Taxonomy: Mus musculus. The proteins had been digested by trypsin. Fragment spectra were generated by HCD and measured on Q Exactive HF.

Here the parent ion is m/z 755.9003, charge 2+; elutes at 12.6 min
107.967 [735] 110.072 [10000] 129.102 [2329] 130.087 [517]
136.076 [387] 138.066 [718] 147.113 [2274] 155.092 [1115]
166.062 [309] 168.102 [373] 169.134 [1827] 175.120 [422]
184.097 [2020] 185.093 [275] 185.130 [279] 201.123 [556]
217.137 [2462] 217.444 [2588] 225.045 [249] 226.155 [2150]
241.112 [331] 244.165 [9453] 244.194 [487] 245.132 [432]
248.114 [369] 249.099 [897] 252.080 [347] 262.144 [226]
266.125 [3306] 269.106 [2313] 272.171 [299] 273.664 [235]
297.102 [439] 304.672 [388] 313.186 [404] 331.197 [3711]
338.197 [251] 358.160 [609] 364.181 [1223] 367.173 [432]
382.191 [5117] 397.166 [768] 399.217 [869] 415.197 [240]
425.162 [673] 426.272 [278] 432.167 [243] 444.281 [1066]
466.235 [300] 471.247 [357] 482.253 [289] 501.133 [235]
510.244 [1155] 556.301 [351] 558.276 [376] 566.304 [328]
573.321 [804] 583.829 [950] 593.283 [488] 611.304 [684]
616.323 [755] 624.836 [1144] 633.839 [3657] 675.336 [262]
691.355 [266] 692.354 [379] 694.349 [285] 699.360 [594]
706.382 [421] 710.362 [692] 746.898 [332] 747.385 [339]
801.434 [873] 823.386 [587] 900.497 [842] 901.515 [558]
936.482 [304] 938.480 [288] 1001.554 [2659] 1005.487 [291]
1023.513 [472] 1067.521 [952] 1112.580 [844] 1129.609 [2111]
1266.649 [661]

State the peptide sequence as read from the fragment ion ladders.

The precursor is at m/z 755.9003, its charge is 2+, and its neutral mass is 1509.786 Da.

y series, C-terminal end first, starting from the mass of water plus a proton (19.018):
y1 147.113: +128.095 = K
y2 244.165: +97.052 = P
y3 331.197: +87.032 = S
y4 444.281: +113.084 = L/I
y5 573.321: +129.040 = E
y ion 801.434: +228.113 = a gap that could be D + L/I, or E + V, or M + P
y ion 900.497: +99.063 = V
y ion 1001.554: +101.057 = T
y ion 1129.609: +128.055 = Q
From the final y ion to the full peptide (MH+): 381.18 = residues not identified by this step

b ions: N-terminus first, starting mass one proton (1.007):
b2 245.132: +244.125 = a gap that could be F + P, or L/I + M
b3 382.191: +137.059 = H
b4 510.244: +128.053 = Q
b5 611.304: +101.060 = T
b6 710.362: +99.058 = V
b ion 938.480: +228.118 = a gap that could be D + L/I, or E + V
b ion 1067.521: +129.041 = E

Sequence with mass gaps: <244.125>HQTV<228.118>ELSPK. L = Leu or Ile.

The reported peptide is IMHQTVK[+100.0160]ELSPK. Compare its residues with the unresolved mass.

Gap 244.125 -> IM (244.125)
Gap 228.118 -> K[+100.0160] (228.111)
Total: 1509.786 Da calculated, 1509.786 Da from the precursor.

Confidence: 99%
Ion assignments:
y1 147.113
y2 244.165
y3 331.197
y4 444.281
y5 573.321
y6 801.434
y7 900.497
y8 1001.554
y9 1129.609
y10(2+) 633.839
y11(2+) 699.360
b2 245.132
b3 382.191
b4 510.244
b5 611.304
b6 710.362
b7 938.480
b8 1067.521
y1-H2O 129.102
y1-NH3 130.087
y2-H2O 226.155
y3-H2O 313.186
y4-H2O 426.272
y5-NH3 556.301
y9-NH3 1112.580
y10-H2O(2+) 624.836
b3-H2O 364.181
b5-H2O 593.283
b6-H2O 692.354
a2 217.137
a4 482.253
p-H2O(2+) 746.898
p-NH3(2+) 747.385
internal SP 185.093
internal TV 201.123
internal MH-CO 241.112
internal HQ 266.125
internal MH 269.106
internal K[+100.0160]E 358.160
internal HQT 367.173
internal MHQ 397.166
internal K[+100.0160]EL 471.247
internal TVK[+100.0160]E 558.276
imm. H 110.072